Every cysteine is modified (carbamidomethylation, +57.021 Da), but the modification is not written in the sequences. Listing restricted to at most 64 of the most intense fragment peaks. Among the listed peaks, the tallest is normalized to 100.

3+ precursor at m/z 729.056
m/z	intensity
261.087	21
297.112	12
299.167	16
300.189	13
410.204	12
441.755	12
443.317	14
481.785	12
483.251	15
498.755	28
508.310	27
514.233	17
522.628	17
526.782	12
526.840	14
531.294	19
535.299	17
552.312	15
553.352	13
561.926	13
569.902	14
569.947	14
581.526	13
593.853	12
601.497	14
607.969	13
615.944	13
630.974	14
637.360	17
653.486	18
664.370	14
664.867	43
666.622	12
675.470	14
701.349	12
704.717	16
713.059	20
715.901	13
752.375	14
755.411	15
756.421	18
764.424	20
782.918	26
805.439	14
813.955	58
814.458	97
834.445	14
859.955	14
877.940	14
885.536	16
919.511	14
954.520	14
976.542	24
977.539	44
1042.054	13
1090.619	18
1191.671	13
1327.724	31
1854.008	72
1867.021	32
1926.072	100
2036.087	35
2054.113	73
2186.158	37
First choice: MEANLVSIHTLPELEFITK
Reliability: 0.99
PTMs: none
Calculated mass: 2184.1500 Da
Intensity explained: 38%
Measured neutral mass: 2184.146 Da
Fragment ions: y4 508.310; y5 +E 637.360; y8 +PEL 976.542; y11 +HTL 1327.724; y11++ 664.370; y13++ +SI 764.424; y14++ +V 813.955; y16 +NL 1854.008; y18 +EA 2054.113; b2 +ME 261.087; y13-H2O++ 755.411; y14-NH3++ 805.439; y17-NH3++ 954.520; y18-H2O 2036.087; int. LVS 300.189; y14++ isotope 814.458

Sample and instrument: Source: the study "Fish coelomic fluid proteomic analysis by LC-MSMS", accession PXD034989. Cleavage enzyme: trypsin. The instrument used was timsTOF Pro.